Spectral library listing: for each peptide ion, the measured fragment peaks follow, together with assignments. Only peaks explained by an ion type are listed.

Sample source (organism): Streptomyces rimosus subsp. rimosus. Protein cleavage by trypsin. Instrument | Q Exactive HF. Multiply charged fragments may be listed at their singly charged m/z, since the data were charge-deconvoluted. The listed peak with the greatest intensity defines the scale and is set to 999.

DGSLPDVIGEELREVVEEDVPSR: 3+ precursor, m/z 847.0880
175.119	16	y1
185.092	11	int. PS
213.087	56	int. PD
232.093	33	a3
242.078	93	b3-H2O
260.088	142	b3
312.156	61	int. PDV
342.176	20	y3-NH3
355.162	29	b4-H2O
359.205	32	y3
425.239	14	int. LPDV
458.273	170	y4
573.300	20	y5
702.343	24	y6
831.385	24	y7
930.453	29	y8
1158.563	10	y10
1427.751	35	y12
1556.794	29	y13
1685.836	17	y14
1742.858	220	y15
1855.942	180	y16
1955.011	186	y17
2070.038	112	y18
2149.078	37	y19-H2O
2167.091	999	y19
2280.173	30	y20
How sure: 99%

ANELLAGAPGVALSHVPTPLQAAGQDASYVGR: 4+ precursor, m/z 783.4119
232.141	128	y2
242.151	69	int. LQ
244.093	85	int. NE
298.105	91	b3-NH3
313.185	68	int. LQA
315.131	411	b3
331.209	79	y3
339.204	172	int. PLQ
357.178	100	int. NEL
411.189	133	b4-NH3
428.215	235	b4
494.274	115	y4
524.275	79	b5-NH3
541.299	114	b5
581.305	245	y5
612.339	91	b6
652.341	444	y6
723.370	72	b8-NH3
740.398	115	b8
767.369	453	y7
889.491	137	b19-H2O 2+
895.430	249	y8
935.424	79	y9-NH3
952.450	999	y9
1023.488	486	y10
1094.530	504	y11
1204.570	66	y12-H2O
1222.589	146	y12
1432.723	93	y14
1630.821	241	y16
1680.918	63	b18-H2O
2391.252	143	y24
How sure: 99%

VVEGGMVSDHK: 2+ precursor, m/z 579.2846
84.045	29	E-H2O immonium
84.082	100	K-NH3 immonium
102.056	84	E immonium
110.072	211	H immonium
129.103	180	y1-H2O
130.087	72	y1-NH3
147.113	186	y1
171.150	999	a2
199.145	399	b2
201.124	87	int. VE-CO
229.119	47	int. VE
266.162	97	y2-H2O
284.173	281	y2
399.199	54	y3
468.223	43	y4-H2O
486.231	164	y4
585.301	108	y5
716.341	31	y6
773.362	48	y7
812.368	33	y8-H2O
830.384	279	y8
941.417	315	y9-H2O
959.426	474	y9
1058.486	28	y10
How sure: 99%